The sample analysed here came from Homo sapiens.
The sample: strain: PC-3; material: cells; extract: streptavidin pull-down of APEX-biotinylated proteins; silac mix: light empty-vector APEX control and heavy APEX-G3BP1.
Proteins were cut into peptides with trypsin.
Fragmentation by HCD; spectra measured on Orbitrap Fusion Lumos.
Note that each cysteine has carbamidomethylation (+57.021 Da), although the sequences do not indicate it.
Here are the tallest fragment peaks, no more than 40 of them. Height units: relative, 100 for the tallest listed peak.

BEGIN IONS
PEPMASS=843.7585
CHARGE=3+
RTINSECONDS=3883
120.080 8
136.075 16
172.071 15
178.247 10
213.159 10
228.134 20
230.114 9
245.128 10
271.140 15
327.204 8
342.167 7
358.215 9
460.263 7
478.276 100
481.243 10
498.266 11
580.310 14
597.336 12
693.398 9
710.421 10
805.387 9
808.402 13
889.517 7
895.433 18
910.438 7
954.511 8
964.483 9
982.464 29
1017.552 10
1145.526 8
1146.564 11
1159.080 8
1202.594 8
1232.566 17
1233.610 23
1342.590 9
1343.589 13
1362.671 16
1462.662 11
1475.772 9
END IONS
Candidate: GNVQVVIPFLTESYSSSQDPPEK(+8.01) (confidence 0.99)
Elemental formula: C106[13C]6H173N25[15N]2O39; Error: +0.4 ppm; Bond coverage: 12 of 22; Protein match: Ubiquitin-like modifier-activating enzyme 1 (UBA1, P22314); Location: 605-627; Residues whose order the peaks leave open: G1-N2, Q4-V5, P8-L10, T11-E12, S17-D19, P20-K23
Annotated peaks: {"478.28": "y4", "982.46": "y9", "228.13": "int VQ", "895.43": "y8", "1232.57": "y11", "136.08": "immonium Y", "271.14": "b3", "172.07": "b2", "580.31": "b6-NH3", "1343.59": "y12-H2O", "808.40": "y7", "597.34": "b6", "1462.66": "y13", "498.27": "b5", "710.42": "b7", "481.24": "b5-NH3", "213.16": "int VI", "245.13": "int PF", "358.22": "int IPF", "693.40": "b7-NH3", "1145.53": "y10", "327.20": "int VQV", "120.08": "immonium F", "460.26": "y4-H2O", "910.44": "y16^2"}